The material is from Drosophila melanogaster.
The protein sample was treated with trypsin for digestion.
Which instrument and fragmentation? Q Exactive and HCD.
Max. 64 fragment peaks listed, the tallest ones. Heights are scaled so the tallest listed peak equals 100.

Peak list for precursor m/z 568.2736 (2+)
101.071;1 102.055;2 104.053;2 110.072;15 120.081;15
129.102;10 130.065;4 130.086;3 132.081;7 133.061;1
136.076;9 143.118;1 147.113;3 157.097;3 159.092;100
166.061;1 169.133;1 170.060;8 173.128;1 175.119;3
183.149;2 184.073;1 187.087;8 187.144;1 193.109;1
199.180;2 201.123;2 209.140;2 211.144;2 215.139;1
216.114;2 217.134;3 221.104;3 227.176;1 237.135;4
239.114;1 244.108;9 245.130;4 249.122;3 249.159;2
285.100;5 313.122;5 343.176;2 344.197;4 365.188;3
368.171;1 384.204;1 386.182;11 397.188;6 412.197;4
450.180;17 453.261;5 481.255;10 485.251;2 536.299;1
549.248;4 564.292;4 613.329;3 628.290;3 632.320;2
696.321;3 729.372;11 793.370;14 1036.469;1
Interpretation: VGWPFVHM[Oxidation]F
Certainty: almost certain, 99%
Competing matches: none
PTMs: oxidation on M8 | Precursor error: +0.5 ppm | Intensity explained: 75% | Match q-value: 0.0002 | Species: Drosophila melanogaster | Observed mass: 1134.533 Da | Cleavage: one end was not made by the enzyme | Stretches of unproven order: M8-F9
Peak assignments:
imm. M: 104.053
imm. H: 110.072
imm. F: 120.081
a2: 129.102
b2: 157.097
imm. W: 159.092
int. VH-CO: 209.140
int. GW-CO: 216.114
int. PF-CO: 217.134
int. VH: 237.135
int. GW: 244.108
int. PF: 245.130
y2-CH4SO: 249.122
int. HM[Oxidation]: 285.100
y2: 313.122
b3: 343.176
int. PFV: 344.197
y6-CH4SO++: 365.188
int. FVH: 384.204
y3-CH4SO: 386.182
y6++: 397.188
y3: 450.180
int. PFVH: 481.255
y4-CH4SO: 485.251
y4: 549.248
int. PFVHM[Oxidation]: 628.290
y5-CH4SO: 632.320
y5: 696.321
y6-CH4SO: 729.372
y6: 793.370
y8: 1036.469